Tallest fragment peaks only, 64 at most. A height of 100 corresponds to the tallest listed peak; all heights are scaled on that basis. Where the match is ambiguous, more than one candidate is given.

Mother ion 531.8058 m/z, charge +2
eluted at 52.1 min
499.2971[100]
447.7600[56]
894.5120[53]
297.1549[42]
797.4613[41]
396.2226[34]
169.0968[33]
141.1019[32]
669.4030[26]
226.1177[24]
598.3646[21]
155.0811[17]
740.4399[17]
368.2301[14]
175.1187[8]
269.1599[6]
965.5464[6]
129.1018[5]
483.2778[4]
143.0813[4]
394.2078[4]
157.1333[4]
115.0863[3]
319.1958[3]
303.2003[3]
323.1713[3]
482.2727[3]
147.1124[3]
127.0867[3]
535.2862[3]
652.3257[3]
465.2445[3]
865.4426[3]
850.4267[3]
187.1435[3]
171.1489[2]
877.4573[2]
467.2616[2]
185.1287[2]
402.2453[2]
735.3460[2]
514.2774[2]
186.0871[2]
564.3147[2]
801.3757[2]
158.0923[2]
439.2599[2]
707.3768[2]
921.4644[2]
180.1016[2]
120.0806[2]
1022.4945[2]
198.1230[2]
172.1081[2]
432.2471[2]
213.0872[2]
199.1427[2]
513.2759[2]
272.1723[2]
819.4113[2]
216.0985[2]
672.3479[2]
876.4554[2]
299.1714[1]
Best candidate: PAPGAAVPGAVR
Estimated probability: 99%
Also possible: n/a
Modifications: none
Precursor error: -1.1 ppm
Explained intensity: 84%
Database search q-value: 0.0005
Observed mass: 1061.597 Da
Order taken from the database: G9-V11
Marked peaks: 175.12 [y1], 402.25 [y4], 499.30 [y5], 598.36 [y6], 669.40 [y7], 740.44 [y8], 797.46 [y9], 894.51 [y10], 447.76 [y10++], 965.55 [y11], 483.28 [y11++], 169.10 [b2], 323.17 [b4], 394.21 [b5], 465.24 [b6], 564.31 [b7], 158.09 [y1-NH3], 482.27 [y5-NH3], 141.10 [a2], 115.09 [int. AA-CO], 127.09 [int. PG-CO], 143.08 [int. AA], 155.08 [int. PG], 226.12 [int. APG], 297.15 [int. APGA], 299.17 [int. GAAV], 396.22 [int. PGAAV]

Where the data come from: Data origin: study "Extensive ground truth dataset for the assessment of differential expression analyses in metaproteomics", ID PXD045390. The proteins had been digested by trypsin. Peptides were fragmented with HCD and the spectra were recorded on Orbitrap Exploris 480.